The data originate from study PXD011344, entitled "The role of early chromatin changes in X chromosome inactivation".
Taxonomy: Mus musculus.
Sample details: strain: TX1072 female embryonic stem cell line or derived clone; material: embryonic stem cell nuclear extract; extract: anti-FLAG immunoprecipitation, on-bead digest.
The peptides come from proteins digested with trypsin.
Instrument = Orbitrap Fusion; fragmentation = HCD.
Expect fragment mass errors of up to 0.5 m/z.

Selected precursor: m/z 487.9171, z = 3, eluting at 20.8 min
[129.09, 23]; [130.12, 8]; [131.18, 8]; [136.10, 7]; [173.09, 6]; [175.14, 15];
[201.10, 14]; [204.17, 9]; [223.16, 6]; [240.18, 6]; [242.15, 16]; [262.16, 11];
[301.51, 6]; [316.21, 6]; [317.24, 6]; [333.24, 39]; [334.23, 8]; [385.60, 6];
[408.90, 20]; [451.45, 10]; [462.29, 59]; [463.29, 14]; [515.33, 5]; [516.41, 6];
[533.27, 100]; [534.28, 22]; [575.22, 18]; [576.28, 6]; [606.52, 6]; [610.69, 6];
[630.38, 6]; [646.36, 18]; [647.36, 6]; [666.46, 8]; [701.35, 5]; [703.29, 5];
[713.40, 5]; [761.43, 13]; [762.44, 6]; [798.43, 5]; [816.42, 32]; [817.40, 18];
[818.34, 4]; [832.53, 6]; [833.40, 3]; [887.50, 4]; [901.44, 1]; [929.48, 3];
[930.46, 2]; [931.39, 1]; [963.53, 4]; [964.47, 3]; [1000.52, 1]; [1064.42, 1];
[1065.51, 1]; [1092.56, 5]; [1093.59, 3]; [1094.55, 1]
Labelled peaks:
y1: 175.14
y2: 262.16
y3: 333.24
y4: 462.29
y5: 533.27
y6: 646.36
y7: 761.43
y8: 832.53
y9: 963.53
y10: 1092.56
b2: 242.15
b5: 630.38
b6: 701.35
b7: 816.42
b7^2: 408.90
b8: 929.48
b9: 1000.52
y5-H2O: 515.33
b7-H2O: 798.43
y4 M+1: 463.29
y5 M+1: 534.28
y6 M+1: 647.36
y7 M+1: 762.44
b7 M+1: 817.40
y8 M+1: 833.40
b8 M+1: 930.46
y9 M+1: 964.47
y10 M+1: 1093.59
First choice: LQKEMADIAEASR
Match probability: 0.99
Modified residues: none
Elemental formula: C60H104N18O22S
Monoisotopic mass: 1460.7293 Da
Error: +0.1 ppm
Intensity explained: 68%
Backbone bonds with an ion: 11 of 12
From protein: Cingulin-like protein 1 (Cgnl1, Q6AW69)
Protein positions: 949-961
Observed mass: 1460.729 Da
Order not shown by the fragments: L1-Q2